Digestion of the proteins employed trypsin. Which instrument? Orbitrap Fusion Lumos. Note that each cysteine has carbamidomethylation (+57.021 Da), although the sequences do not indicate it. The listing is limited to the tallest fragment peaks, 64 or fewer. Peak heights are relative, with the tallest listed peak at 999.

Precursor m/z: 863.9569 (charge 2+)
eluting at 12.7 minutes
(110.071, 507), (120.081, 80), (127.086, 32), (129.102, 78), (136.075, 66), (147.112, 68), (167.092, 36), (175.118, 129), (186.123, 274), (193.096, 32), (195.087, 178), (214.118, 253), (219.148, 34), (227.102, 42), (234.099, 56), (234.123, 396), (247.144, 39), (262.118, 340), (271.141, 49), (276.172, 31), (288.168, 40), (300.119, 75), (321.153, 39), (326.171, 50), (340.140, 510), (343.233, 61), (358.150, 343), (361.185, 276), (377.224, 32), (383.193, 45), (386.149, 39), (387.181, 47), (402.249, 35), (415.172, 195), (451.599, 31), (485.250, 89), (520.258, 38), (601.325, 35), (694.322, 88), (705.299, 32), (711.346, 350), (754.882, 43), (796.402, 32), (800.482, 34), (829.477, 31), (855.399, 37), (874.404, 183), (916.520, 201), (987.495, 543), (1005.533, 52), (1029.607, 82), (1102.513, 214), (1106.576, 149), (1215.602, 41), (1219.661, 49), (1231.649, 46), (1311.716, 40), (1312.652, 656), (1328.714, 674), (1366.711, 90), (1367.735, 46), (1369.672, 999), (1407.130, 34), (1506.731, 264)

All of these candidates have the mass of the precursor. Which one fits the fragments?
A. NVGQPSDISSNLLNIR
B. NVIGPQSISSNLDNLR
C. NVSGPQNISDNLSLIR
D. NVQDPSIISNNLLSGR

A. Matched b and y ion counts: 9 for A, 3 for B, 2 for C and 2 for D.

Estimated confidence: very strong
Peaks accounted for: 175.118 (y1), 186.123 (a2), 214.118 (b2), 271.141 (b3), 402.249 (y3), 829.477 (y7), 916.520 (y8), 1029.607 (y9), 1231.649 (y11), 1311.716 (y12-NH3), 1328.714 (y12)
Another precursor seems to contribute: GYHGPLDLYPEFYR, charge 2, m/z 863.91; its peaks: 358.150 (b3), 415.172 (b4), 485.250 (y3), 711.346 (y5), 874.404 (y6), 987.495 (y7), 1102.513 (y8), 1215.602 (y9), 1312.652 (y10), 1369.672 (y11), 1506.731 (y12)